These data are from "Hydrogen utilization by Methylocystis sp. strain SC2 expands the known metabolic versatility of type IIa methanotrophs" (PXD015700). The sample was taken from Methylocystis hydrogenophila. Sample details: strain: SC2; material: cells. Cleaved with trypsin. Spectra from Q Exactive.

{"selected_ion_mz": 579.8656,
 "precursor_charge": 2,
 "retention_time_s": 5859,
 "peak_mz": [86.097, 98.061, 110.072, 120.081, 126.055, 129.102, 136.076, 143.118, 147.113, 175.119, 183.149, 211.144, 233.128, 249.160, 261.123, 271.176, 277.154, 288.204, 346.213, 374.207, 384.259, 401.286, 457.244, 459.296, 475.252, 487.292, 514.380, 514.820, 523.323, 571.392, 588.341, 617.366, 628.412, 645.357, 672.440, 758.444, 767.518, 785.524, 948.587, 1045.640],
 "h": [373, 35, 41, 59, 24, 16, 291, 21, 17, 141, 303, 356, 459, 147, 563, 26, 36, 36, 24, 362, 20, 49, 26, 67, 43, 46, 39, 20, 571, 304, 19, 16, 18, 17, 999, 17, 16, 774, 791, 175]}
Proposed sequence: LPYITGLIIR
Probability: 99%
Mods: none | Formula: C56H95N13O13 | Calculated mass: 1157.7172 Da | Error: -0.5 ppm | Intensity explained: 96% | Bonds covered: 9 of 9 | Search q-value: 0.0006 | Measured neutral mass: 1157.717 Da
Ions assigned: 175.119 (y1) | 288.204 (y2) | 401.286 (y3) | 571.392 (y5) | 672.440 (y6) | 785.524 (y7) | 948.587 (y8) | 1045.640 (y9) | 523.323 (y9²⁺) | 211.144 (b2) | 374.207 (b3) | 487.292 (b4) | 588.341 (b5) | 645.357 (b6) | 758.444 (b7) | 271.176 (y2-NH3) | 384.259 (y3-NH3) | 767.518 (y7-H2O) | 183.149 (a2) | 346.213 (a3) | 459.296 (a4) | 617.366 (a6) | 233.128 (PY-CO internal) | 249.160 (YI-CO internal) | 261.123 (PY internal) | 277.154 (YI internal) | 475.252 (PYIT internal) | 86.097 (imm(L/I)) | 136.076 (imm(Y))